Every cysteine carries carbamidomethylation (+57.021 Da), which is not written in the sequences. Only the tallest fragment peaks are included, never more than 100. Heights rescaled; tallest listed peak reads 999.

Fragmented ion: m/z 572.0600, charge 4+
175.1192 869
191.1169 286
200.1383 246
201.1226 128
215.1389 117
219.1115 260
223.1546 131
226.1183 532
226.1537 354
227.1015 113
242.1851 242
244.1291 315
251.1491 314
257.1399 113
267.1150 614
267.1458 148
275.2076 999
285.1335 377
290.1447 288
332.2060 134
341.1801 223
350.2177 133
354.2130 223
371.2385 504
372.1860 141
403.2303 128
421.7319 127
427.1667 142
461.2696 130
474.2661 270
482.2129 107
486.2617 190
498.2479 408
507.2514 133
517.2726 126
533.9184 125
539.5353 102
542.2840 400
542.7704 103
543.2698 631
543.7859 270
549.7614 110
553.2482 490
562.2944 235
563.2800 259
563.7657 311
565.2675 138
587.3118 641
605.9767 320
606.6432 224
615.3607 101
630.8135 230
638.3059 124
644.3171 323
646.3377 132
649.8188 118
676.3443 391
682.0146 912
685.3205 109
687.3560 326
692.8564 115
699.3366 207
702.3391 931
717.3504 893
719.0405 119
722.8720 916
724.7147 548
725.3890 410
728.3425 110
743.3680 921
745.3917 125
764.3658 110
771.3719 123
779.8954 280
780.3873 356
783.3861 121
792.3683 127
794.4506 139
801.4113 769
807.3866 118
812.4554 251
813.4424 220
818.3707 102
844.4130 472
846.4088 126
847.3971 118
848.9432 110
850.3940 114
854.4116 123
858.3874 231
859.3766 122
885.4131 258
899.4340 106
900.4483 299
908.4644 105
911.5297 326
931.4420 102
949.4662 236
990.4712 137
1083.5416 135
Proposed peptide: LKLDKENALDRAEQAEADKK
Confidence in the match: about even
Not ruled out: LKLDKENAIDRAEQAEADKK (about even)
Matched peaks (best match): y2 = 275.2076, y13++ = 722.8720, y18+++ = 682.0146, y19+++ = 724.7147, y15++ = 844.4130, y12++ = 687.3560, y17+++ = 644.3171, y16+++ = 605.9767, y8-H2O = 900.4483, y14++ = 779.8954, y19++++ = 543.7859, y15+++ = 563.2800, b5+++ = 200.1383, b2 = 242.1851, b10-NH3++ = 562.2944, y11++ = 630.8135, int KEN = 372.1860, y4 = 461.2696, y14-NH3++ = 771.3719, y16++ = 908.4644

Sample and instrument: The analysed material came from Homo sapiens. Sample details: material: saphenous vein tissue; clinical group: normal saphenous vein; extract: 4 M guanidine hydrochloride extract. The fragmentation method was HCD.